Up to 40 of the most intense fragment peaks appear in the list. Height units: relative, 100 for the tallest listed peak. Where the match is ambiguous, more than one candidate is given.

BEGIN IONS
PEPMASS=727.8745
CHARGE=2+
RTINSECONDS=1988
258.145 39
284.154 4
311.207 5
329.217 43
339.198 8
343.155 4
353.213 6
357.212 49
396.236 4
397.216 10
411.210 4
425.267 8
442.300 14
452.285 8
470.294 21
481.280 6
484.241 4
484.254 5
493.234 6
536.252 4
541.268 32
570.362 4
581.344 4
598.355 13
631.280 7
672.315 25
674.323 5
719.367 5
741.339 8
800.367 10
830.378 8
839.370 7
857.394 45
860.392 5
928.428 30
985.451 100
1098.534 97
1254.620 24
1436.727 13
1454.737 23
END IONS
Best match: TVGVIGAGQMGSGIAH (prob. 99%)
Modified residues: none
Calculated mass: 1453.7347 Da
Mass error: -0.2 ppm
Explained intensity: 86%
Backbone bonds with an ion: 11 of 15
Species: Caulobacter vibrioides
Observed mass: 1453.734 Da
Termini: one end was not made by the enzyme
Residues the ladder does not order: T1-V2, G13-H16
Ions assigned:
- y4, 397.22
- y5, 484.25
- y6, 541.27
- y7, 672.32
- y8, 800.37
- y9, 857.39
- y10, 928.43
- y11, 985.45
- y11++, 493.23
- y12, 1098.53
- y14, 1254.62
- b3, 258.15
- b4, 357.21
- b5, 470.29
- b7, 598.36
- y9-H2O, 839.37
- b4-H2O, 339.20
- b5-H2O, 452.29
- a4, 329.22
- a5, 442.30
- a7, 570.36
- parent-NH3++, 719.37
- parent, 1454.74

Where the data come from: The specimen is from Caulobacter vibrioides NA1000. Sample details: strain: NA1000; material: whole cells. Digestion enzyme: trypsin. MS used: timsTOF Pro.